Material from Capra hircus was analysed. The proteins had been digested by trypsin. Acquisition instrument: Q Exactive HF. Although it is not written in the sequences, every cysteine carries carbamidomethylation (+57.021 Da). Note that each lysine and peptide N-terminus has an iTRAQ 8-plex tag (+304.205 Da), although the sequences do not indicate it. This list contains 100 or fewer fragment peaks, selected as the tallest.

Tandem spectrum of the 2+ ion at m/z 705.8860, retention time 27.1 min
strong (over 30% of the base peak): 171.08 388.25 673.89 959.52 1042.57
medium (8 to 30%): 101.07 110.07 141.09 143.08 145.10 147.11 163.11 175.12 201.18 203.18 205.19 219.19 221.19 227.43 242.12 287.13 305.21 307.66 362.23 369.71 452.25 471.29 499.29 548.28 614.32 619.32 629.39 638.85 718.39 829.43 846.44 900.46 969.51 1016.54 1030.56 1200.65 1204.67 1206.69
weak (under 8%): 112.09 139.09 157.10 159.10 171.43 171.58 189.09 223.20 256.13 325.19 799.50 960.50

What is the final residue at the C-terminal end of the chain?
Arginine [R].

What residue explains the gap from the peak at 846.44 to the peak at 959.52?
The difference is 113.08, which corresponds to leucine or isoleucine (L/I), residue mass 113.08.

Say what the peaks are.
101.07 imm. Q
112.09 imm. R-NH3
175.12 y1
452.25 b1
548.28 y5
619.32 y6
629.39 b3-CH4SO
673.89 prec-CH4SO 2+
718.39 y7
799.50 b5-CH4SO
829.43 y8-NH3
846.44 y8
959.52 y9

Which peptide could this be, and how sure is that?
M(ox)LQVASQASR 0.99

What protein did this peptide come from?
WW domain binding protein 2 (WBP2, A0A452G3K8), residues 126 to 135.

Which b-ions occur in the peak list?
b1.

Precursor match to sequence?
With a calculated m/z of 705.8875, the error comes to -2.1 ppm.